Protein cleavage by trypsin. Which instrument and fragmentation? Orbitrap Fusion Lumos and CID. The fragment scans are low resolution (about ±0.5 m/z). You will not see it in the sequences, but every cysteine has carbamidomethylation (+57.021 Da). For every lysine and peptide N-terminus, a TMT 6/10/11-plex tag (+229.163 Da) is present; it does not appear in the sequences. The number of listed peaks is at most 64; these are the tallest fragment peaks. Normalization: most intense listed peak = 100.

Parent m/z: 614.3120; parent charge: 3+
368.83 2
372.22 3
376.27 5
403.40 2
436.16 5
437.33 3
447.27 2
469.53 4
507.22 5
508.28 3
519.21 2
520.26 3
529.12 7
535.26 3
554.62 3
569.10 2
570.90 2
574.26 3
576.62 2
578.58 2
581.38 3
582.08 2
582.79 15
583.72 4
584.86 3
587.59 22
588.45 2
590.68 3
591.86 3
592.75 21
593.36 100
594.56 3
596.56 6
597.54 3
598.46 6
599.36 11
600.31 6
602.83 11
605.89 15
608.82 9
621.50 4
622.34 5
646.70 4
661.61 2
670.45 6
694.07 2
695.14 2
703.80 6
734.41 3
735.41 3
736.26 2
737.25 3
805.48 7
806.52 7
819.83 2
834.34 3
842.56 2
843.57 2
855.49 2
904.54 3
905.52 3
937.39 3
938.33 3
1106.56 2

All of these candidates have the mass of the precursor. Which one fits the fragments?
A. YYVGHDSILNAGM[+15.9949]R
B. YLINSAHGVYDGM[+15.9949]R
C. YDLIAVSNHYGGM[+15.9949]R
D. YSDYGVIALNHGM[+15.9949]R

Answer: C, YDLIAVSNHYGGM[+15.9949]R.

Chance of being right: 0.99
Interpreted peaks: 436.16 is y4; 593.36 is a3; 599.36 is y5; 621.50 is b3; 734.41 is b4; 805.48 is b5; 904.54 is b6; 937.39 is y8